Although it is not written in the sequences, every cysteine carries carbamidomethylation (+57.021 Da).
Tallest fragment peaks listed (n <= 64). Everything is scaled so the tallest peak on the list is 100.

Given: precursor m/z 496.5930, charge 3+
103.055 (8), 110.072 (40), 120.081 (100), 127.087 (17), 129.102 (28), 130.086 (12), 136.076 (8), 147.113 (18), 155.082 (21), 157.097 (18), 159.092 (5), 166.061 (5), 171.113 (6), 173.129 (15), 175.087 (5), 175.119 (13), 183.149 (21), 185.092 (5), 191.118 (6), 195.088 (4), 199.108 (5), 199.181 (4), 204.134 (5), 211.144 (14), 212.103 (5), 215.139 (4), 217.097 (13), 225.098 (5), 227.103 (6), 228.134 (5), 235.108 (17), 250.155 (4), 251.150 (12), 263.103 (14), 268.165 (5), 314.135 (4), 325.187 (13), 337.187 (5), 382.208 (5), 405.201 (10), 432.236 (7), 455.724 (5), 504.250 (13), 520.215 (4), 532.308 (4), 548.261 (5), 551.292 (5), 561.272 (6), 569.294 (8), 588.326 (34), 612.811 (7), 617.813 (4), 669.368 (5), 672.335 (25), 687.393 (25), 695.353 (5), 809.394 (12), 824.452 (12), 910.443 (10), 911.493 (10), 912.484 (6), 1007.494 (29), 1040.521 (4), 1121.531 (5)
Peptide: VGPLNPTHGFSSFK
Estimated probability: 99%
PTMs: none
Chemical formula: C69H102N18O19
Mass error: +0.2 ppm
Explained intensity: 64%
Measured neutral mass: 1486.757 Da
Annotated peaks:
103.055 8 ?
110.072 40 H immonium
120.081 100 F immonium
127.087 17 int GP-28
129.102 28 a2
130.086 12 y1-17
136.076 8 ?
147.113 18 y1
155.082 21 int GP
157.097 18 b2
159.092 5 ?
166.061 5 ?
171.113 6 int PT-28
173.129 15 ?
175.087 5 ?
175.119 13 ?
183.149 21 int PL-28
185.092 5 ?
191.118 6 ?
195.088 4 int HG
199.108 5 int PT
199.181 4 ?
204.134 5 ?
211.144 14 int PL
212.103 5 int NP
215.139 4 ?
217.097 13 int FS-18
225.098 5 ?
227.103 6 ?
228.134 5 int LN
235.108 17 int FS
250.155 4 ?
251.150 12 ?
263.103 14 ?
268.165 5 int GPL
314.135 4 ?
325.187 13 int PLN
337.187 5 ?
382.208 5 int GPLN
405.201 10 y7^2
432.236 7 ?
455.724 5 y8^2
504.250 13 y9^2
520.215 4 ?
532.308 4 ?
548.261 5 ?
551.292 5 ?
561.272 6 y10^2
569.294 8 ?
588.326 34 ?
612.811 7 ?
617.813 4 y11^2
669.368 5 ?
672.335 25 y6
687.393 25 ?
695.353 5 ?
809.394 12 y7
824.452 12 ?
910.443 10 y8
911.493 10 ?
912.484 6 ?
1007.494 29 y9
1040.521 4 ?
1121.531 5 y10
Looks chimeric with: FDSPESHVGVAWR/3 at m/z 496.24, with y1 175.119, b2 263.103, y3 432.236, y5 588.326, y6 687.393, y7 824.452, y9 1040.521

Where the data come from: The sample material stems from Dicentrarchus labrax. Sample conditions: material: liver; time: 85 days of feeding. Proteins were proteolysed with trypsin. Data were collected on Q Exactive.